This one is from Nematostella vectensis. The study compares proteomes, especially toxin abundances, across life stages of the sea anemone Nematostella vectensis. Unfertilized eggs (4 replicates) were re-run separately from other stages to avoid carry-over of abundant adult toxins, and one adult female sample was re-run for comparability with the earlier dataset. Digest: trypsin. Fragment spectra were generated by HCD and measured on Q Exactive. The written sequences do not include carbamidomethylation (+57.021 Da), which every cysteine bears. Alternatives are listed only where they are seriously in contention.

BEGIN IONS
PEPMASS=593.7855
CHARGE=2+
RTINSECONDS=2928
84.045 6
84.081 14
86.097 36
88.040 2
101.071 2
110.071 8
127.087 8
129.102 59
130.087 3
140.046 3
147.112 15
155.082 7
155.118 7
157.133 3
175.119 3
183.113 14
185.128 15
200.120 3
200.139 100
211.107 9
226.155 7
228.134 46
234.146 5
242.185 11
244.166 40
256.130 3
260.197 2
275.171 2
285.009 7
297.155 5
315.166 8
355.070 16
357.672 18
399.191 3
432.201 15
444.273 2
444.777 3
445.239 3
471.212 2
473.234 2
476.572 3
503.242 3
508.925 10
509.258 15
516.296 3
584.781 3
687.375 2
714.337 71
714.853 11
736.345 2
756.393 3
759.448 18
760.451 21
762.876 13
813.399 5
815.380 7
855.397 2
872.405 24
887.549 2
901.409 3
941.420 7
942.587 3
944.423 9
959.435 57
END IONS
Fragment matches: imm. L/I (86.097); y(1) (175.119); a(2) (200.139); b(2)-NH3 (211.107); b(2) (228.134); internal GTP (256.130); b(3)-H2O (297.155); b(3) (315.166); y(6)(2+) (357.672); y(7)-H2O(2+) (399.191); y(3) (432.201); a(5) (445.239); y(9)-H2O(2+) (471.212); b(5) (473.234); y(4) (503.242); prec-H2O(2+) (584.781); y(6) (714.337); y(7) (815.380); y(8) (872.405); y(9)-H2O (941.420); y(9) (959.435)
Top hit: NLSGTPNAPCR (confident)
Elemental formula: C47H79N17O17S
Theoretical neutral mass: 1185.5561 Da
Precursor error: +0.3 ppm
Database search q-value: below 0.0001
Precursor neutral mass: 1185.556 Da